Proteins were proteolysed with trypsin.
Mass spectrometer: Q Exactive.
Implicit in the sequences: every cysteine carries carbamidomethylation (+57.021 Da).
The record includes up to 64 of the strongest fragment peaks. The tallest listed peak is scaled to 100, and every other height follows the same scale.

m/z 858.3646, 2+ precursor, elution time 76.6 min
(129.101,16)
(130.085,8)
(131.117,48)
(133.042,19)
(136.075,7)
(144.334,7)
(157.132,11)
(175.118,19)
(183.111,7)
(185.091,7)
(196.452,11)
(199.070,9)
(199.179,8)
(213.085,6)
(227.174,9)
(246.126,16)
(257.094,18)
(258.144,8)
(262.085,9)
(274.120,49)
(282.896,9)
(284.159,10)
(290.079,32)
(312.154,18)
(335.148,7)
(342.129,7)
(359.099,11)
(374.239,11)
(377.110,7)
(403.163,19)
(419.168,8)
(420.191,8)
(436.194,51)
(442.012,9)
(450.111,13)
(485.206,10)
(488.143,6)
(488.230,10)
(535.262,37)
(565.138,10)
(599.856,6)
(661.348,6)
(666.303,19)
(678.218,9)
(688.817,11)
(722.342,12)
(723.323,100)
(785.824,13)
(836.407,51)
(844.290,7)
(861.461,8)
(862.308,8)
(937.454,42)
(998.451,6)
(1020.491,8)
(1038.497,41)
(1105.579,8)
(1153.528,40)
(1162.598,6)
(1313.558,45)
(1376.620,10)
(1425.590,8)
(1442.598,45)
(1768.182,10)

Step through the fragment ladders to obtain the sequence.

The neutral mass calculated from the precursor m/z 858.3646 and charge 2+ is 1714.715 Da.

We read the y series from the C-terminus, starting from water plus a proton (19.018):
y1 175.118: +156.100 = R
y2 335.148: +160.030 = C(+57.02)
y3 436.194: +101.046 = T
y4 535.262: +99.068 = V
y5 666.303: +131.041 = M
y6 723.323: +57.020 = G
y7 836.407: +113.084 = L/I
y8 937.454: +101.047 = T
y9 1038.497: +101.043 = T
y10 1153.528: +115.031 = D
y11 1313.558: +160.030 = C(+57.02)
y12 1442.598: +129.040 = E
Taking the last y ion from MH+ leaves 273.12 = a gap that fits C(+57.02) + L/I, or S + W (order open)

b ions: N-terminus first, starting mass one proton (1.007):
b2 274.120: +273.113 = a gap that fits C(+57.02) + L/I, or S + W (order open)
b3 403.163: +129.043 = E
b5 678.218: +275.055 = a gap that fits C(+57.02) + D (order open)

So far the sequence reads <gap 273.113>ECDTTLGMVTCR, with masses in place of the unread parts. L is written for L/I.

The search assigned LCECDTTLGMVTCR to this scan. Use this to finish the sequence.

The gap of 273.113 is LC(cam), calculated 273.115.
The peptide's calculated mass is 1714.715 Da.

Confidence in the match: almost certain
Marked peaks: 175.118 (y_1); 335.148 (y_2); 436.194 (y_3); 535.262 (y_4); 666.303 (y_5); 723.323 (y_6); 836.407 (y_7); 937.454 (y_8); 1038.497 (y_9); 1153.528 (y_10); 1313.558 (y_11); 1442.598 (y_12); 274.120 (b_2); 403.163 (b_3); 678.218 (b_5); 419.168 (y_3-NH3); 1020.491 (y_9-H2O); 862.308 (b_7-H2O); 246.126 (a_2); 262.085 (internal-TC); 290.079 (internal-CE); 359.099 (internal-CDT-H2O); 377.110 (internal-CDT); 450.111 (internal-CEC); 565.138 (internal-CECD); 133.042 (immonium C(cam))